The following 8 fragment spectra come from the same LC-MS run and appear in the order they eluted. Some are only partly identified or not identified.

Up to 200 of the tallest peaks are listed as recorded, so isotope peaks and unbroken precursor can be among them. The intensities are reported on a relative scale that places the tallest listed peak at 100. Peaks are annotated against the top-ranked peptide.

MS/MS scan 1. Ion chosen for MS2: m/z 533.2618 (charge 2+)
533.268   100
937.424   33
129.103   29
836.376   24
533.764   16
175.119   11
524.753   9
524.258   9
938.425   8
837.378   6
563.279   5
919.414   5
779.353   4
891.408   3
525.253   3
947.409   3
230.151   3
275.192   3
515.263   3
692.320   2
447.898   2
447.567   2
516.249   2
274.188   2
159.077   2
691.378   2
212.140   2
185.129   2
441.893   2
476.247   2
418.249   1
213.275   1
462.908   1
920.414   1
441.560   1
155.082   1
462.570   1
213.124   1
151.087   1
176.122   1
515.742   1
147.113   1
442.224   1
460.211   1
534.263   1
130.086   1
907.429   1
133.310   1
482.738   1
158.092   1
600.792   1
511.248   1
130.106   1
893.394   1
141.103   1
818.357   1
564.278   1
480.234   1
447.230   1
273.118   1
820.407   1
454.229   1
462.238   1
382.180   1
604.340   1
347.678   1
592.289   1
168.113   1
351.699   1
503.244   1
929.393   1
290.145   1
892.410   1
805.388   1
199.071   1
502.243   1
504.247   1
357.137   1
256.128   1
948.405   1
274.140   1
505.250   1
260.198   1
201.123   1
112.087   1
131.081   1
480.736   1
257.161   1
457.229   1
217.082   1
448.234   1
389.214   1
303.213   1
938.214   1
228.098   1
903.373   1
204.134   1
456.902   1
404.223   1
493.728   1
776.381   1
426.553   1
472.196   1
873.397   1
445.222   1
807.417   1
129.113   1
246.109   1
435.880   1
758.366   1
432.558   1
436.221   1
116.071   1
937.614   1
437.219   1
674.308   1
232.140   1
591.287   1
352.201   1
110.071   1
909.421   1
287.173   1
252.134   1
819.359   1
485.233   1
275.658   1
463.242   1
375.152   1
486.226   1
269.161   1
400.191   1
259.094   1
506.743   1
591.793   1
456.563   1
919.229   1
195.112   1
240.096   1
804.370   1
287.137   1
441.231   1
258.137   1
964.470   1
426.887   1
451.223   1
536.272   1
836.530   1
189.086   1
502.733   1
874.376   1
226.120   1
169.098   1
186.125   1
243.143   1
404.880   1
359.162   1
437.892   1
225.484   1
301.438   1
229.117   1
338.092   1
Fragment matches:
175.119  y1
290.145  y2
389.214  y3
476.247  y4
563.279  y5
692.320  y6
779.353  y7
836.376  y8
937.424  y9
230.151  b2
287.173  b3
503.244  b5
776.381  b8
891.408  b9
158.092  y1-17
273.118  y2-17
674.308  y6-18
818.357  y8-18
919.414  y9-18
460.211  y9-18^2+
212.140  b2-18
213.124  b2-17
269.161  b3-18
485.233  b5-18
486.226  b5-17
758.366  b8-18
873.397  b9-18
874.376  b9-17
524.258  precursor-18^2+
524.753  precursor-17^2+
131.081  int(TG-28)
159.077  int(TG)
189.086  int(SE-28)
199.071  int(SE-18)
217.082  int(SE)
228.098  int(TGS-18)
246.109  int(TGS)
256.128  int(SSV-18)
274.140  int(SSV)
375.152  int(TGSE)
112.087  R-17 immonium
129.113  R immonium
176.122  y1 iso1
525.253  precursor-17^2+ iso1
564.278  y5 iso1
819.359  y8-18 iso1
837.378  y8 iso1
892.410  b9 iso1
920.414  y9-18 iso1
938.425  y9 iso1
Peptide call: KTGSESSVDR
Confidence in the match: 99%
Other possibilities: none in contention

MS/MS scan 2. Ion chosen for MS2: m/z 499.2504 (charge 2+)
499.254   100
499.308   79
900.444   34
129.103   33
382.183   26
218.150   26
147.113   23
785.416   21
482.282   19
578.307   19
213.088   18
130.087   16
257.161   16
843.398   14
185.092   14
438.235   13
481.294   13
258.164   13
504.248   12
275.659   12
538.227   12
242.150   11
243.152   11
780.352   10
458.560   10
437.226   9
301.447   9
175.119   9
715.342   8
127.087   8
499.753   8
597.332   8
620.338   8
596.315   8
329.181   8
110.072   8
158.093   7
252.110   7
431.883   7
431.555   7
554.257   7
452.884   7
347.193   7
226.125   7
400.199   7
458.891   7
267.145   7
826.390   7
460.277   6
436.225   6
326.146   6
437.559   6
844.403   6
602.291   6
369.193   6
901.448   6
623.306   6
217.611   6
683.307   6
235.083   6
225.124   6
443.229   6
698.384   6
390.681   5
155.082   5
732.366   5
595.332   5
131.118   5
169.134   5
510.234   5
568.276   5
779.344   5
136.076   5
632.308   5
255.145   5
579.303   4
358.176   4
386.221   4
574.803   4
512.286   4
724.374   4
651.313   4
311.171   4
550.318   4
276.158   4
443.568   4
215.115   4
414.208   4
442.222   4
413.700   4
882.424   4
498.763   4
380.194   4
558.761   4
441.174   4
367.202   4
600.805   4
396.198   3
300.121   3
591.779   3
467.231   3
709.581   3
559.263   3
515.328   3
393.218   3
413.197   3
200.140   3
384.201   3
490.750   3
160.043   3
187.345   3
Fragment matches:
147.113  y1
218.150  y2
347.193  y3
460.277  y4
597.332  y5
698.384  y6
785.416  y7
393.218  y7^2+
900.444  y8
213.088  b2
300.121  b3
538.227  b5
651.313  b6
780.352  b7
390.681  b7^2+
129.103  y1-18
130.087  y1-17
200.140  y2-18
329.181  y3-18
882.424  y8-18
185.092  a2
510.234  a5
499.254  precursor^2+
326.146  int(STH)
380.194  int(HIE)
441.174  int(DSTH)
110.072  H immonium
499.753  precursor^2+ iso1
901.448  y8 iso1
Peptide call: PDSTHIEAK
Confidence in the match: 99%
Other possibilities: none in contention

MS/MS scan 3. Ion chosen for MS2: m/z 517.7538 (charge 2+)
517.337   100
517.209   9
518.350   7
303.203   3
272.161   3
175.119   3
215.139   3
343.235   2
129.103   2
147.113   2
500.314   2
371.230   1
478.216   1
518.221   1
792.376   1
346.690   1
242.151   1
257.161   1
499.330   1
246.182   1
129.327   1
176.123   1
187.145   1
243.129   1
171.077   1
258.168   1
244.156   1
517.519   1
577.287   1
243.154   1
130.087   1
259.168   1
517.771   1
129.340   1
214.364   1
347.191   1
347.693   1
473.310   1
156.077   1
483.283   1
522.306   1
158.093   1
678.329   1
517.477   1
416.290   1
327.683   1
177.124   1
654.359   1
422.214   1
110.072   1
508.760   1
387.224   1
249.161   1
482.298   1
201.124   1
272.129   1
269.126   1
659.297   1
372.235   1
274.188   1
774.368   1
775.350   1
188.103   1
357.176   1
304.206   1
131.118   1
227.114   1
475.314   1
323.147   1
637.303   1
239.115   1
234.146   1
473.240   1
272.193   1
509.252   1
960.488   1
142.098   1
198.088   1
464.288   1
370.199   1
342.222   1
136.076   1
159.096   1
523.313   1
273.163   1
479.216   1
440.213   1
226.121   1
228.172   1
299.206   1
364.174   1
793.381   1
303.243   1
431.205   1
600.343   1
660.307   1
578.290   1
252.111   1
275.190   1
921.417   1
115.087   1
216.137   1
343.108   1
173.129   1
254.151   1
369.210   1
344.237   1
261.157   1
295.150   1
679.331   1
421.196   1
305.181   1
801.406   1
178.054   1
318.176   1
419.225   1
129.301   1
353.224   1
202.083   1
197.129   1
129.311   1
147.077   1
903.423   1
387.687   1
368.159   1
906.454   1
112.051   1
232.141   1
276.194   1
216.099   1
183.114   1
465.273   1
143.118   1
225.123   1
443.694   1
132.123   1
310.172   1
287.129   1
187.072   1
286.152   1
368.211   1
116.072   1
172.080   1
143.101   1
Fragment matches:
156.077  y1
227.114  y2
364.174  y3
421.196  y4
478.216  y5
577.287  y6
678.329  y7
792.376  y8
921.417  y9
243.129  b2
357.176  b3
440.213  b9^2+
774.368  y8-18
775.350  y8-17
387.687  y8-18^2+
903.423  y9-18
225.123  b2-18
215.139  a2
508.760  precursor-18^2+
110.072  H immonium
479.216  y5 iso1
578.290  y6 iso1
679.331  y7 iso1
793.381  y8 iso1
Peptide call: LENTVGGHAH
Confidence in the match: 99%
Other possibilities: none in contention

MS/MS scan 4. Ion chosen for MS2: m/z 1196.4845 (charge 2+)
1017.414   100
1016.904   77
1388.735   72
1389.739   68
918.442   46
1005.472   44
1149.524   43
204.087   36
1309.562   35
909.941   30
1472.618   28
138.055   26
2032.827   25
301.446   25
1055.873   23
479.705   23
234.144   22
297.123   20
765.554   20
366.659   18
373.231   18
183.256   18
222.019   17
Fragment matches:
234.144  y2
918.442  y8
1005.472  y9
1149.524  y11
1309.562  y12
1472.618  y13
2032.827  y18
1016.904  y18^2+
1017.414  y18^2+ iso1
Peptide call: ASSNPC(cam)SDTYC(cam)GSSPESEIESK
Confidence in the match: 90%
Other possibilities: none in contention

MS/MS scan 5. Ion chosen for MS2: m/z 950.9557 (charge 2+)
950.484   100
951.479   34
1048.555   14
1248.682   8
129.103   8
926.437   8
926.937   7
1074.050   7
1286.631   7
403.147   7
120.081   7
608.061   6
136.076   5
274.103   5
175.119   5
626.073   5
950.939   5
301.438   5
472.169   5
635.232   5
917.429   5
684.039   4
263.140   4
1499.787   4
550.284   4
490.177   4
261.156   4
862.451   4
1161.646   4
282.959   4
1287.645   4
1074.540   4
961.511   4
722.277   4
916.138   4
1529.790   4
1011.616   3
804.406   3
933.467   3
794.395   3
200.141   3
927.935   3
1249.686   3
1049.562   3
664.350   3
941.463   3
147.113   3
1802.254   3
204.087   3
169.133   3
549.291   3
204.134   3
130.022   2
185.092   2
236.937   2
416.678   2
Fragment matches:
147.113  y1
862.451  y8
961.511  y9
1048.555  y10
1161.646  y11
1248.682  y12
274.103  b2
403.147  b3
490.177  b4
129.103  y1-18
472.169  b4-18
635.232  b5-18
722.277  b6-18
136.076  Y immonium
1049.562  y10 iso1
1249.686  y12 iso1
Peptide call: TD(cam)ESYSLSVDETSAVLK
Confidence in the match: 50%
Other possibilities: (cam)-TDESYSLSVDETSAVLK, 20%; none of these, 30%

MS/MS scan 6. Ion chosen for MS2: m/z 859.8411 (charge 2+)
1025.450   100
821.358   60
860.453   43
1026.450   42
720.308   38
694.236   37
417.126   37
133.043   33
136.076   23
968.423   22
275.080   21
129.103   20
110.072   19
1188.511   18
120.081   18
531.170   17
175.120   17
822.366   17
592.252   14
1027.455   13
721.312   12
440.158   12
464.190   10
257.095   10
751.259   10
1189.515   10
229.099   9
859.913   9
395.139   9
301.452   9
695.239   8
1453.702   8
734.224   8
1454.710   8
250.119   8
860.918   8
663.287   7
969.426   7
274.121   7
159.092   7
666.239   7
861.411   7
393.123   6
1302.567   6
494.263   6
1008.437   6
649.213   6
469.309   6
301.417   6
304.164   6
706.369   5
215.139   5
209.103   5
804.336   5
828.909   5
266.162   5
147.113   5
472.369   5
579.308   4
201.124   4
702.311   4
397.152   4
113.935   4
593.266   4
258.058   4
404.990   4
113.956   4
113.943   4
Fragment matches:
175.120  y1
304.164  y2
464.190  y3
592.252  y4
663.287  y5
720.308  y6
821.358  y7
968.423  y8
1025.450  y9
1188.511  y10
1302.567  y11
257.095  b2
417.126  b3
531.170  b4
694.236  b5
751.259  b6
804.336  y7-17
734.224  b6-17
229.099  a2
666.239  a5
274.121  int(LC(cam))
275.080  int(C(cam)N)
120.081  F immonium
133.043  C(cam) immonium
136.076  Y immonium
695.239  b5 iso1
721.312  y6 iso1
822.366  y7 iso1
969.426  y8 iso1
1026.450  y9 iso1
1027.455  y9 iso2
1189.515  y10 iso1
Peptide call: C(pyrocam)LC(cam)NYGFTGAQC(cam)ER
Confidence in the match: 75%
Other possibilities: none of these, 25%

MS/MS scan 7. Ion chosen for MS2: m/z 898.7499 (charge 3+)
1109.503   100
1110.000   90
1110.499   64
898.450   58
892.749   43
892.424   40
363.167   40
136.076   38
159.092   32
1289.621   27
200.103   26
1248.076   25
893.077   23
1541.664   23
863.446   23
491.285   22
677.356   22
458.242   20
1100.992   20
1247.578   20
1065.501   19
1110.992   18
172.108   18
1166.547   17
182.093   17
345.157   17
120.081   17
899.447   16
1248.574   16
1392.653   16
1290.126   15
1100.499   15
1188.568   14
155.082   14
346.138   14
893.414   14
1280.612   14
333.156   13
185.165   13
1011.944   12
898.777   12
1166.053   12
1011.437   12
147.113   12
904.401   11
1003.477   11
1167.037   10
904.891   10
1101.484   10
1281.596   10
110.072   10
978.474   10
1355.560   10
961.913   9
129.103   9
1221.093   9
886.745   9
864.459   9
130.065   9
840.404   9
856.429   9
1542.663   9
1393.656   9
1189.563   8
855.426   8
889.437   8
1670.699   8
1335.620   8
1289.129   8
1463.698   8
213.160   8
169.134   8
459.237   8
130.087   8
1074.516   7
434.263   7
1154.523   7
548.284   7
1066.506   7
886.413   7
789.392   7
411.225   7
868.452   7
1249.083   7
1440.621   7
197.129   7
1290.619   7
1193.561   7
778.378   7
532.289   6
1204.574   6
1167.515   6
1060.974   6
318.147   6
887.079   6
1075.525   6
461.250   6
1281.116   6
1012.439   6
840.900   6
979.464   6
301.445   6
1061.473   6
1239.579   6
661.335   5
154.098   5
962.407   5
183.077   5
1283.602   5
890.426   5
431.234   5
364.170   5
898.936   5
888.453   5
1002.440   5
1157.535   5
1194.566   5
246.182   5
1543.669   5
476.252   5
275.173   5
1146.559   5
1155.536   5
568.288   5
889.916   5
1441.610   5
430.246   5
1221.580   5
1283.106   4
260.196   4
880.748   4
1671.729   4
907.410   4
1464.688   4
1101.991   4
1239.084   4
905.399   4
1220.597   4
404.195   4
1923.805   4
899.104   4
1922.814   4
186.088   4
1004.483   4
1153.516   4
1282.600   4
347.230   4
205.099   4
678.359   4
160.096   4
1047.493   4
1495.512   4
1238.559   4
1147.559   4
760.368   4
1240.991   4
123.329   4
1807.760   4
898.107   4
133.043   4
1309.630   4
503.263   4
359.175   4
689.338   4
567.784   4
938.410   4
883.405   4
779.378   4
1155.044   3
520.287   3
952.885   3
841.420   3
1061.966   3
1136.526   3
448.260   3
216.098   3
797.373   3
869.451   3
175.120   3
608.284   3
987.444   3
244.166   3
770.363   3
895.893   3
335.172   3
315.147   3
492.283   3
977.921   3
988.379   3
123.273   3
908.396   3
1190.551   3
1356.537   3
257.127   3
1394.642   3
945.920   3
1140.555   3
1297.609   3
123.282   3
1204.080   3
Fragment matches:
147.113  y1
246.182  y2
347.230  y3
434.263  y4
491.285  y5
677.356  y6
863.446  y7
978.474  y8
1065.501  y9
1193.561  y10
1280.612  y11
1440.621  y12
1541.664  y13
1670.699  y14
1807.760  y15
904.401  y15^2+
1922.814  y16
961.913  y16^2+
1011.437  y17^2+
1060.974  y18^2+
1109.503  y19^2+
1166.053  y20^2+
1247.578  y21^2+
200.103  b2
363.167  b3
476.252  b4
129.103  y1-18
130.087  y1-17
1047.493  y9-18
895.893  y15-17^2+
1002.440  y17-18^2+
1100.499  y19-18^2+
1157.535  y20-17^2+
1238.559  y21-18^2+
182.093  b2-18
183.077  b2-17
345.157  b3-18
346.138  b3-17
458.242  b4-18
868.452  b8-18
503.263  b9-18^2+
567.784  b10-18^2+
172.108  a2
335.172  a3
448.260  a4
892.424  precursor-18^3+
169.134  int(PV-28)
197.129  int(PV)
216.098  int(SQ)
411.225  int(PVVD)
548.284  int(PVVDH)
110.072  H immonium
133.043  C(cam) immonium
136.076  Y immonium
159.092  W immonium
160.096  W immonium iso1
364.170  b3 iso1
568.288  b10-18^2+ iso1
678.359  y6 iso1
869.451  b8-18 iso1
962.407  y16^2+ iso1
1011.944  y17^2+ iso1
1012.439  y17^2+ iso2
1061.473  y18^2+ iso1
1061.966  y18^2+ iso2
1066.506  y9 iso1
1100.992  y19-18^2+ iso1
1101.484  y19-18^2+ iso2
1101.991  y19-18^2+ iso3
1110.000  y19^2+ iso1
1110.499  y19^2+ iso2
1110.992  y19^2+ iso3
1166.547  y20^2+ iso1
1194.566  y10 iso1
1248.076  y21^2+ iso1
1248.574  y21^2+ iso2
1249.083  y21^2+ iso3
1542.663  y13 iso1
1543.669  y13 iso2
1923.805  y16 iso1
Peptide call: QAYLPVVDHETC(cam)SQSDWWGSTVK at M+1
Confidence in the match: 99%
Other possibilities: none in contention

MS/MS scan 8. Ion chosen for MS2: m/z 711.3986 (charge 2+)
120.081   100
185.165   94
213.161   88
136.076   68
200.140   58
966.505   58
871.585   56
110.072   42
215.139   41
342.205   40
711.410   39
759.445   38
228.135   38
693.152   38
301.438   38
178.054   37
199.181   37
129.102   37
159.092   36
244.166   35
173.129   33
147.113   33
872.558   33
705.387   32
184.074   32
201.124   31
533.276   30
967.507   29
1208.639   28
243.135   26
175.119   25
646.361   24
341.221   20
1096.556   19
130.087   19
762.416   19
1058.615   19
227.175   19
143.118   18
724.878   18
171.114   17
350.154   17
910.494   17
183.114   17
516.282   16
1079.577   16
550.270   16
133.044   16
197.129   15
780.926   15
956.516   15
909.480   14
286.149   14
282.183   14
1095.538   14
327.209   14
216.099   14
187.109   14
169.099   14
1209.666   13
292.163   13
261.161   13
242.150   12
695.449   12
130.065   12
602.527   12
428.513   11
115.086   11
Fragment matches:
147.113  y1
705.387  y7
762.416  y8
909.480  y9
966.505  y10
1079.577  y11
1208.639  y12
213.161  b2
342.205  b3
129.102  y1-18
130.087  y1-17
185.165  a2
120.081  F immonium
967.507  y10 iso1
Peptide call: VLEIGFGMAIAATK at M+1
Confidence in the match: 99%
Other possibilities: none in contention

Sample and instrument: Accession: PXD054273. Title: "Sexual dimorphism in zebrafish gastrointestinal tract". Taxon: Danio rerio. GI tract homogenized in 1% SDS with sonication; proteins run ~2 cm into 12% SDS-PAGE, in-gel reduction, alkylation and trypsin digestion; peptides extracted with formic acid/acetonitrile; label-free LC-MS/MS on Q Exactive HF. Sample conditions: material: gastrointestinal tract. enzyme=trypsin. Measured on Q Exactive HF (HCD).